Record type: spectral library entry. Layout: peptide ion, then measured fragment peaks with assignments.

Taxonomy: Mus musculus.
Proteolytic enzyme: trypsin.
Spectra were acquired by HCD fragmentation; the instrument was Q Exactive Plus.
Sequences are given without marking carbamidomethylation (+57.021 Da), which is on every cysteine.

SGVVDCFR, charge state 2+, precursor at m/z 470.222
```text
- 70.066[9%]
- 72.081[100%] "V immonium"
- 74.061[3%]
- 84.045[7%]
- 84.081[6%]
- 86.097[42%]
- 87.056[3%]
- 88.040[2%] "D immonium"
- 97.471[2%]
- 101.071[14%]
- 102.055[3%]
- 110.071[3%]
- 117.066[3%] "a2"
- 120.081[6%] "F immonium"
- 129.102[11%] "internal GV-CO"
- 130.086[5%]
- 136.076[6%]
- 143.118[6%]
- 145.061[6%] "b2"
- 147.113[5%]
- 157.097[2%] "internal GV"
- 157.134[2%]
- 158.093[2%] "y1-NH3"
- 171.113[6%]
- 171.149[5%]
- 173.129[2%]
- 175.119[8%] "y1"
- 183.113[2%]
- 197.128[3%]
- 199.108[4%]
- 199.180[4%]
- 200.139[17%]
- 203.103[2%]
- 214.155[3%]
- 215.139[2%]
- 216.134[3%] "a3"
- 228.134[12%]
- 242.149[5%]
- 243.132[3%]
- 244.129[14%] "b3"
- 245.162[3%]
- 255.146[2%]
- 263.161[3%]
- 263.662[4%]
- 272.172[3%]
- 278.153[4%]
- 305.159[2%] "y2-NH3"
- 339.170[2%]
- 356.193[8%]
- 368.704[2%]
- 480.211[2%]
- 482.218[17%] "y3"
- 525.314[12%]
- 534.229[8%]
- 597.244[25%] "y4"
- 605.266[7%]
- 621.373[2%]
- 655.360[2%]
- 676.341[3%]
- 696.313[31%] "y5"
- 704.333[4%]
- 707.333[2%]
- 736.400[3%]
- 795.381[3%] "y6"
```
Estimated confidence: near certain

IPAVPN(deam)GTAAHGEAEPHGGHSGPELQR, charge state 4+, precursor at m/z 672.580
```text
- 185.164[8%]
- 199.107[9%]
- 207.113[30%]
- 211.144[11%] "b2"
- 213.159[9%]
- 268.166[27%] "internal PAV"
- 282.181[26%] "b3"
- 326.244[10%]
- 327.247[15%]
- 350.134[12%]
- 353.255[14%] "a4"
- 377.204[10%]
- 381.251[8%] "b4"
- 426.315[15%]
- 427.318[20%]
- 429.200[12%]
- 456.210[22%]
- 474.220[54%]
- 508.213[8%]
- 513.237[8%]
- 519.262[9%] "y10++"
- 526.216[32%]
- 541.231[9%]
- 544.230[30%]
- 556.284[10%]
- 557.260[16%]
- 567.247[10%]
- 575.271[28%]
- 585.256[18%]
- 598.950[9%] "y17+++"
- 603.278[27%]
- 610.287[12%]
- 623.320[18%]
- 627.310[16%] "y12-H2O++"
- 628.295[23%]
- 636.313[51%] "y12++"
- 644.315[14%] "b14++"
- 644.564[8%]
- 650.293[10%]
- 654.313[95%]
- 698.997[12%] "y21+++"
- 712.411[33%]
- 713.414[35%]
- 736.356[9%] "y14++"
- 758.741[10%]
- 763.686[18%]
- 769.689[100%] "y23+++"
- 786.410[19%] "y7"
- 802.713[8%] "y24+++"
- 821.342[15%]
- 829.388[25%] "y16++"
- 897.918[19%] "y17++"
- 922.392[13%]
- 933.429[12%] "y18++"
- 980.491[8%] "y9"
- 984.536[9%]
- 993.438[12%]
- 1036.432[21%]
- 1037.508[25%] "y10"
- 1047.994[8%] "y21++"
- 1094.488[9%]
- 1108.459[23%]
- 1154.027[14%] "y23++"
- 1271.621[12%] "y12"
```
Estimated confidence: very likely